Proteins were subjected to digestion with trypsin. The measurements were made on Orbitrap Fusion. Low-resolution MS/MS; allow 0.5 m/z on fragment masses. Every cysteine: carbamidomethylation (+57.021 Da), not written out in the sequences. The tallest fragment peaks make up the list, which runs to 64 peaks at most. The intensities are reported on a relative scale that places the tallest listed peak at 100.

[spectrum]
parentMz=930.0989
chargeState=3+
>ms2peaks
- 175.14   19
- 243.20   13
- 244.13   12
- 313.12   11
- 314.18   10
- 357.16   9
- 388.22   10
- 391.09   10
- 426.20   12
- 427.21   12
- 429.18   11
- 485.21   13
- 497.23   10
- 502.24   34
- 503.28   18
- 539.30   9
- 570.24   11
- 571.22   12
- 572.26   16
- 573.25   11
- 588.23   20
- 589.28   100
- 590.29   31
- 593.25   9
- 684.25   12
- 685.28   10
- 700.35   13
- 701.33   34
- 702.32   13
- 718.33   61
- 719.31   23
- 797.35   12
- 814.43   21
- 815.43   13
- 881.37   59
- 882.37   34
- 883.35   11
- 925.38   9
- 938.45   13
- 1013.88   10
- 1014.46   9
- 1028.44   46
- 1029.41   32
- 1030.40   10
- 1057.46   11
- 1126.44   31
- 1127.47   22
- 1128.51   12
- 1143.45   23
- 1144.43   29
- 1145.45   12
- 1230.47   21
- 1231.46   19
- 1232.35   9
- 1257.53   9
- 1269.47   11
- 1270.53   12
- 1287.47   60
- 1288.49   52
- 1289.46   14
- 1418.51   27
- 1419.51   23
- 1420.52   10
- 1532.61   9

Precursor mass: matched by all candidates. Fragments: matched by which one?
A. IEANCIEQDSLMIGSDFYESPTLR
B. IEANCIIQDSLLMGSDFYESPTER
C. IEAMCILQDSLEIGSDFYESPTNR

Choose B, IEANCIIQDSLLMGSDFYESPTER. The number of matched b and y ions is 9 for A, 19 for B and 8 for C.

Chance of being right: 0.99
Assigned peaks: y1+ (175.14) | b2+ (243.20) | y3-NH3+ (388.22) | y4-NH3+ (485.21) | y4+ (502.24) | b5-H2O+ (570.24) | b5-NH3+ or y5-H2O+ (571.22) | y5-NH3+ or y9++ (572.26) | b5+ (588.23) | y5+ (589.28) | y5+ M+1 (590.29) | b6-NH3+ (684.25) | b6+ (701.33) | b6+ M+1 (702.32) | y6+ (718.33) | y6+ M+1 (719.31) | b7-NH3+ (797.35) | b7+ (814.43) | b7+ M+1 (815.43) | y7+ (881.37) | y7+ M+1 (882.37) | b8-NH3+ (925.38) | y8+ (1028.44) | y8+ M+1 (1029.41) | b9+ (1057.46) | y9-NH3+ or b10-H2O+ (1126.44) | y9+ (1143.45) | b10+ (1144.43) | b10+ M+1 (1145.45) | y10+ (1230.47) | y10+ M+1 (1231.46) | b11+ (1257.53) | y11-H2O+ (1269.47) | y11-NH3+ (1270.53) | y11+ (1287.47) | y11+ M+1 (1288.49) | y12+ (1418.51) | y12+ M+1 (1419.51)